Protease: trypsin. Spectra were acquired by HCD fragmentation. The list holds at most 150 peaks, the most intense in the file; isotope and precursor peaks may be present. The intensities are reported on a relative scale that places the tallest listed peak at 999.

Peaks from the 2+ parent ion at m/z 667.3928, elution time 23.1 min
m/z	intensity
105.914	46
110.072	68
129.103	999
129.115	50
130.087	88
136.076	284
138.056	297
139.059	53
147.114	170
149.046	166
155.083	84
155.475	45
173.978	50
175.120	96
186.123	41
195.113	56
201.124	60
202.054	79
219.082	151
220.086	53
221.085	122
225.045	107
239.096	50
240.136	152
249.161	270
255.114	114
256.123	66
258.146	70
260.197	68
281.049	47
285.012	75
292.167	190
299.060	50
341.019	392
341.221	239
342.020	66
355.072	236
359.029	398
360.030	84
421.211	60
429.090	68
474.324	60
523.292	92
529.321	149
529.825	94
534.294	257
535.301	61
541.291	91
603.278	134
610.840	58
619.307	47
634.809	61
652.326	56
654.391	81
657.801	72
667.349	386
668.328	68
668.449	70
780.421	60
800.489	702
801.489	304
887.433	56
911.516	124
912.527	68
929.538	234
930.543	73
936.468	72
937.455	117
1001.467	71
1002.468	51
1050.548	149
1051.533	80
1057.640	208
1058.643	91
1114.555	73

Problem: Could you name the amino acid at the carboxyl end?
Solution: Lysine, i.e. K.

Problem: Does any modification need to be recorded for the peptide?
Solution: Modifications to report: none.

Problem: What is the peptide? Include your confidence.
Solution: IYKEPASATLIK
Certainty: 0.99

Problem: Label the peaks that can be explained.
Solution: 147.114 (y1+) | 260.197 (y2+) | 474.324 (y4+) | 800.489 (y8+) | 929.538 (y9+) | 1057.640 (y10+) | 529.321 (y10++) | 610.840 (y11++) | 534.294 (b4+) | 129.103 (y1-H2O+) | 130.087 (y1-NH3+) | 911.516 (y9-H2O+) | 249.161 (a2+) | 421.211 (internal YKE) | 136.076 (immonium Y) | 529.825 (y10++ M+1) | 535.301 (b4+ M+1) | 801.489 (y8+ M+1) | 912.527 (y9-H2O+ M+1) | 930.543 (y9+ M+1) | 1058.643 (y10+ M+1)

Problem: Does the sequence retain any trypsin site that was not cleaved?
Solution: Missed cleavage count: 1; located after K3.

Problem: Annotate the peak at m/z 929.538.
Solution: m/z 929.538 = y9+; the last 9 residues (EPASATLIK), charge 1+.

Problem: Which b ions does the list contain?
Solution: b4.

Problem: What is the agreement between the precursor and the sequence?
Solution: A theoretical m/z of 667.3899 puts the error at +4.3 ppm.